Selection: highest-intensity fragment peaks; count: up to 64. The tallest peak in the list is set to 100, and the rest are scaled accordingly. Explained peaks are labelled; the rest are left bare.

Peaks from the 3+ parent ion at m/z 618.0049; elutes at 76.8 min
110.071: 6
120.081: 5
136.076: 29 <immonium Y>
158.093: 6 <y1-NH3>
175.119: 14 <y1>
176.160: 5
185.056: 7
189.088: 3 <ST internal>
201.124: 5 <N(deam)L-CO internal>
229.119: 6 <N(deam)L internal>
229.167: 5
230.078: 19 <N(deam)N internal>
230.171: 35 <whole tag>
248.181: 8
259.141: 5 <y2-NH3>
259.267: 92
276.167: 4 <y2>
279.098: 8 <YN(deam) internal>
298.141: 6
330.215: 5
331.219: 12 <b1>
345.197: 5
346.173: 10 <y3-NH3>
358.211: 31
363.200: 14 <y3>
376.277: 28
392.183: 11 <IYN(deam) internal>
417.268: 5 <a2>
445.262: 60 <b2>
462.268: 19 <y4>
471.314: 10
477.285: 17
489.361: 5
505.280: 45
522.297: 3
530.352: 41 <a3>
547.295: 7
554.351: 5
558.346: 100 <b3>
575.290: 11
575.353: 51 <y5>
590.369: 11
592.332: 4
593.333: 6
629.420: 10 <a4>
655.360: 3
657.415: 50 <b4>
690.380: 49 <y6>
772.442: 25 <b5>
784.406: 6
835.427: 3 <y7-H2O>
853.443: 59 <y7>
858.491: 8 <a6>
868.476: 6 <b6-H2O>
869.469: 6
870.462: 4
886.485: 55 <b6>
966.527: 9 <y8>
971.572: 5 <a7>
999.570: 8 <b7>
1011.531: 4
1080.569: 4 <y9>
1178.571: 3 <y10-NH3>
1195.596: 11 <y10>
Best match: (tmt)-TNLVN(deam)NIYN(deam)LVSTR
Chance of being right: 99%
PTMs: a TMT 6/10/11-plex tag on the N-terminus, deamidation on N5 and deamidation on N9
Elemental formula: C78[13C]4H135N20[15N]O27
Cleavages seen: 13 of 13
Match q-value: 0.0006
From protein: Spore protein YdhD not involved in spore germination (B4122_0772, A0AAP1H9E0)
Location: 189-202
Observed mass: 1850.993 Da

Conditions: The sample under study is from Bacillus subtilis PY79. Sample details: strain: PY79; material: mature spores; extract: high pH reversed-phase peptide fraction; fraction: 4. Cleaved with trypsin. Instrument of acquisition: Orbitrap Fusion.